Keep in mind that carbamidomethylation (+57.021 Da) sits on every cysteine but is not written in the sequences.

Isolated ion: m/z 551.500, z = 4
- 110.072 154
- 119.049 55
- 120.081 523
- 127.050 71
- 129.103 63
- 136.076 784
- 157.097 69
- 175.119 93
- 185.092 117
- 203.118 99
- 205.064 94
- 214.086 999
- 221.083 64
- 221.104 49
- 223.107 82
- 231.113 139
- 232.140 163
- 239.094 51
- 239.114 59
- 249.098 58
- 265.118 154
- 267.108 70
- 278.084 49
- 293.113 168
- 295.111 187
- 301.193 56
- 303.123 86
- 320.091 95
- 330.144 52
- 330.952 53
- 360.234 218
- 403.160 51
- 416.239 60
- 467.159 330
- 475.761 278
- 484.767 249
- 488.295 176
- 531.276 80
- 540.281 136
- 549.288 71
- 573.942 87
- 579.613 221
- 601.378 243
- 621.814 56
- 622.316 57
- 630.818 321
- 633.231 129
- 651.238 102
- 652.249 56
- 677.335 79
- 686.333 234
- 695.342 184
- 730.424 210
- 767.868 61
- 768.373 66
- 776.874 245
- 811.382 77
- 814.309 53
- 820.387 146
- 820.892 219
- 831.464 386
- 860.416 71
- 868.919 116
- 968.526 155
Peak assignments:
110.072: immonium H
120.081: immonium F
136.076: immonium Y
157.097: internal PS-CO
185.092: internal PS
205.064: internal M[Oxidation]G
221.104: internal HT-H2O
231.113: b2-CH4SO
239.114: internal HT
295.111: b2
301.193: y5++
360.234: y3
416.239: y7++
467.159: b4
475.761: y8-H2O++
484.767: y8++
488.295: y4
540.281: y9-H2O++
549.288: y9++
579.613: y14+++
601.378: y5
621.814: y10-H2O++
622.316: y10-NH3++
630.818: y10++
633.231: b6-H2O
651.238: b6
686.333: y11-H2O++
695.342: y11++
730.424: y6
767.868: y12-H2O++
768.373: y12-NH3++
776.874: y12++
811.382: y13-H2O++
814.309: b7
820.387: y13++
820.892: y13++ M+1
831.464: y7
860.416: y14-NH3++
868.919: y14++
968.526: y8
Likeliest peptide: FM[Oxidation]GDPSYEYEHTELQKVN
Certainty: highly likely
Modified residues: oxidation on M2; Calculated mass: 2201.9576 Da; Share of listed intensity explained: 71%; Backbone bonds with an ion: 13 of 17; Source protein: Radial spoke head protein 9 homolog (RSPH9, Q9H1X1); Location: 103-120; Species: Homo sapiens; Observed mass: 2201.971 Da

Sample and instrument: The origin of the sample is Homo sapiens. Fragmentation | HCD.